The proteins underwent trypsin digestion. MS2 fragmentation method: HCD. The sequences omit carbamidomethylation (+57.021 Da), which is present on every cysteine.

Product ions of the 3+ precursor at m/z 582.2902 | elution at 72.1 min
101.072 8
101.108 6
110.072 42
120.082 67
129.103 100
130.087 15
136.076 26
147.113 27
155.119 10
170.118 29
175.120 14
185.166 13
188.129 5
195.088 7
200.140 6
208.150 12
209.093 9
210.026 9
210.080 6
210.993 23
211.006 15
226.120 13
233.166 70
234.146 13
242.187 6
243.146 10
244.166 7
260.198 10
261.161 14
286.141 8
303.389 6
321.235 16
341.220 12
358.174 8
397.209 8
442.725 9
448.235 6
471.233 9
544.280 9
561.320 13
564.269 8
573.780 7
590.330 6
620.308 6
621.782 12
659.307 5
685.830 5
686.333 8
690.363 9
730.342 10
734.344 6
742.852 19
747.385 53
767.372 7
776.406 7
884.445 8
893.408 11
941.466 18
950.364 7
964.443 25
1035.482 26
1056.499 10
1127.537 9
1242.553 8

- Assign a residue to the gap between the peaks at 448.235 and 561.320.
  The two peaks differ by 113.085; this matches leucine or isoleucine (L/I), residue mass 113.084.

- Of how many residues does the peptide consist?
  It contains 15 residues.

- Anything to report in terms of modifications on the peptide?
  Yes, it is modified: deamidation on N7.

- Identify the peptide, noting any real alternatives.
  * FINKDAN[Deamidated]GHGELCIR, probability 0.99

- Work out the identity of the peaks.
  y1 175.120, y3 448.235, y4 561.320, y5 690.363, y6 747.385, y7 884.445, y7++ 442.725, y8 941.466, y8++ 471.233, y9 1056.499, y10 1127.537, y10++ 564.269, y11 1242.553, y11++ 621.782, y12++ 685.830, y13++ 742.852, b2 261.161, y13-NH3++ 734.344, b3-NH3 358.174, a2 233.166, int. GH 195.088, int. NK 243.146, imm(K) 101.108, imm(H) 110.072, imm(F) 120.082, y12++ M+1 686.333

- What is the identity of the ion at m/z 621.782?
  Assignment for m/z 621.782: y11++, i.e. the last 11 residues (DANGHGELCIR), charge 2+.

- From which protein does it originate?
  Very long-chain-fatty-acid--CoA ligase bubblegum (bgm, Q9V3S9), residues 452 to 466.

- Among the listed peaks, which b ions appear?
  b2.

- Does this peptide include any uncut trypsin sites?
  The enzyme failed to cut after K4, giving a count of 1.